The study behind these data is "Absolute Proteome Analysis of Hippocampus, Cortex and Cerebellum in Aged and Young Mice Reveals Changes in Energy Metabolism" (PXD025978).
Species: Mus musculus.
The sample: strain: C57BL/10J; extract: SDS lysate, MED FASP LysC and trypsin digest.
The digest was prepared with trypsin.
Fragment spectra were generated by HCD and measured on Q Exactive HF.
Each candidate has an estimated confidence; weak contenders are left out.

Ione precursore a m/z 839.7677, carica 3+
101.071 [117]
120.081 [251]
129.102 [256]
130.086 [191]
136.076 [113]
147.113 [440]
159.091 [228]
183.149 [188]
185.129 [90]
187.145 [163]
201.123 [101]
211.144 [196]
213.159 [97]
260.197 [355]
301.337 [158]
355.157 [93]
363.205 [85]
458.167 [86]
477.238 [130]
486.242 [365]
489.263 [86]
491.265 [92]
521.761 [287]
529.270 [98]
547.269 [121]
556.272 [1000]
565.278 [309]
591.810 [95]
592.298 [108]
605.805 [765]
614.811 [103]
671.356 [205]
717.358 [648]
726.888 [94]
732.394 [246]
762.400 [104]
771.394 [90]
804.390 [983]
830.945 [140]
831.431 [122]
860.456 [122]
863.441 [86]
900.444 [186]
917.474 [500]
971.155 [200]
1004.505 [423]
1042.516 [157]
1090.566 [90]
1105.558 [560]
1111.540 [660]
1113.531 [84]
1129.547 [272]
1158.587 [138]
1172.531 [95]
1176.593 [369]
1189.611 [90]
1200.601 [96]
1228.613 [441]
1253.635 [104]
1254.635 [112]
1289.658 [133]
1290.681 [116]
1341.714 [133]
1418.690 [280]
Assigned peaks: 101.071: immonium Q, 129.102: y1-H2O+, 130.086: y1-NH3+, 147.113: y1+, 185.129: internal-LA, 201.123: a2+, 213.159: internal-VL, 260.197: y2+, 363.205: y3+, 458.167: internal-PEQC, 477.238: b9-H2O++, 486.242: b9++, 491.265: y4+, 521.761: b10++, 556.272: b11-H2O++, 565.278: b11++, 605.805: b12-H2O++, 614.811: b12++, 671.356: b13++, 717.358: y6+, 771.394: b7+, 804.390: y7+, 900.444: b8+, 917.474: y8+, 1004.505: y9+, 1042.516: b10+, 1105.558: y10+, 1111.540: b11-H2O+, 1129.547: b11+, 1158.587: y11-H2O+, 1176.593: y11+, 1228.613: b12+
Ranked matches:
1. EVVRSAEEAASVLATSISPEQCIK: 99%
Calculated mass: 2516.2792 Da; Precursor error: +0.8 ppm; Bond coverage: 16 of 23; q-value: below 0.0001; Protein: CLIP-associating protein 2 (Clasp2, Q8BRT1); Residues: 1150-1173; Species: Mus musculus; Measured neutral mass: 2516.281 Da; Stretches of unproven order: E1-E7, P19-E20